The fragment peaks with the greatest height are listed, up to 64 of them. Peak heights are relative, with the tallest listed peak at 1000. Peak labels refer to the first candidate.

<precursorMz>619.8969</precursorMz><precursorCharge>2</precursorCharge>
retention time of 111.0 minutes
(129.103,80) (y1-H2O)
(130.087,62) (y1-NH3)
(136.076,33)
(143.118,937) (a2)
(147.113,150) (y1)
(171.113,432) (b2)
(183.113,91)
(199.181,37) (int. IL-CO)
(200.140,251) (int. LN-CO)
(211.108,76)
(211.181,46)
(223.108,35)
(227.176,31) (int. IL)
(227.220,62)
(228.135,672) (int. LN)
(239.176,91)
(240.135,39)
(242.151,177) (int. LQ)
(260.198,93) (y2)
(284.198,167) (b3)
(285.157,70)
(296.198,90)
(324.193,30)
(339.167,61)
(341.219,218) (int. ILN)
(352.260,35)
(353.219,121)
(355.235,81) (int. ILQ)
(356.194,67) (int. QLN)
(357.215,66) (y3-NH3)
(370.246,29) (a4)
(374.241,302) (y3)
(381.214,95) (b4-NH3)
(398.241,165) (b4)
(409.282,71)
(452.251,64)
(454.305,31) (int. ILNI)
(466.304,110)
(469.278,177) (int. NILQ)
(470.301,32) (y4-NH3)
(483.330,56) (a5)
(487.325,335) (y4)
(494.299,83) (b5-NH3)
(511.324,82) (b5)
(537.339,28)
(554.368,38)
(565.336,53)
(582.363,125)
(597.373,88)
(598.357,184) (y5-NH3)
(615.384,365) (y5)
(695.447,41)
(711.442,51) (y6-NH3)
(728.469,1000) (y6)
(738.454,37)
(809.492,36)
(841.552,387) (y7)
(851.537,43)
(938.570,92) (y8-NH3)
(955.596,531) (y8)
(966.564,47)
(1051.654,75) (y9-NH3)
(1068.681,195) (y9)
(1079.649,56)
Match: GILNILQLNLK [secure]
PTMs: none
Formula: C57H103N15O15
Theoretical neutral mass: 1237.7758 Da
Mass error: +2.8 ppm
Bond coverage: 9 of 10
Neutral mass: 1237.779 Da
Stretches of unproven order: G1-I2

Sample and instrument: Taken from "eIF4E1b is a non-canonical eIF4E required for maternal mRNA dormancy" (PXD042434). The sample material stems from Danio rerio. Proteolytic enzyme: trypsin. The fragments were produced by HCD.